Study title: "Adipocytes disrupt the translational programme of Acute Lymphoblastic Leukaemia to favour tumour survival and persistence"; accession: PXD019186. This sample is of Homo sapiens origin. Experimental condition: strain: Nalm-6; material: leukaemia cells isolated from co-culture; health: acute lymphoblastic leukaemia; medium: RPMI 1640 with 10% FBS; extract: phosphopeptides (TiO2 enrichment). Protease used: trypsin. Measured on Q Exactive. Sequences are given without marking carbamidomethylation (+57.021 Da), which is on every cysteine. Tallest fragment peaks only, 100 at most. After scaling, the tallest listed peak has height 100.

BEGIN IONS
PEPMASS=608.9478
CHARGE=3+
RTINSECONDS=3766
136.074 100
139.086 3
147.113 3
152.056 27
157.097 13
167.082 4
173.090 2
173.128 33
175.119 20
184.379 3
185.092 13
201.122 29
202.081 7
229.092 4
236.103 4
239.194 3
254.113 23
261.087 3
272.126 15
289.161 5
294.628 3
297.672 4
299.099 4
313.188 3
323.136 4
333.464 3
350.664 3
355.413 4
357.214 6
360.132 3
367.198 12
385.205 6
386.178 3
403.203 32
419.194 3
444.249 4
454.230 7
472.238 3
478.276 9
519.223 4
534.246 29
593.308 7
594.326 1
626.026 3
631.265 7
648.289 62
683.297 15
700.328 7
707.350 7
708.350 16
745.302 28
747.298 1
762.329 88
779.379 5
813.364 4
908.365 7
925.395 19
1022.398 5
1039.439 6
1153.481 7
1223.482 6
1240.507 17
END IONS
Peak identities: {"y1+ +R": 175.119, "y2+ +N": 289.161, "y3+ +N": 403.203, "y4+ +M": 534.246, "y5+ +N": 648.289, "y6+ +N": 762.329, "y7+ +Y": 925.395, "y8+ +N": 1039.439, "y9+ +N": 1153.481, "y10+ +S": 1240.507, "b2+ +IS": 201.122, "b4+ +PS": 385.205, "b5+ +S": 472.238, "y3-NH3+": 386.178, "y5-NH3+": 631.265, "y6-NH3+": 745.302, "y7-NH3+": 908.365, "y8-NH3+": 1022.398, "y10-NH3+": 1223.482, "b4-H2O+": 367.198, "b5-H2O+": 454.230, "a2+": 173.128, "a4+": 357.214, "int(SP-CO)": 157.097, "int(SP-H2O)": 167.082, "int(SP)": 185.092, "int(SN)": 202.081, "int(NN)": 229.092, "int(SPS-H2O)": 254.113, "int(SPS)": 272.126, "int(NNM)": 360.132, "immonium Y": 136.074}
Call: ISPSSLSNNYNNMNNR, confident, 99%
Modified residues: none; Intensity explained: 79%; Bonds covered: 13 of 15; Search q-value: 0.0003; Protein's organism: Homo sapiens; Observed mass: 1823.822 Da; Order taken from the database: I1-S2, P3-S4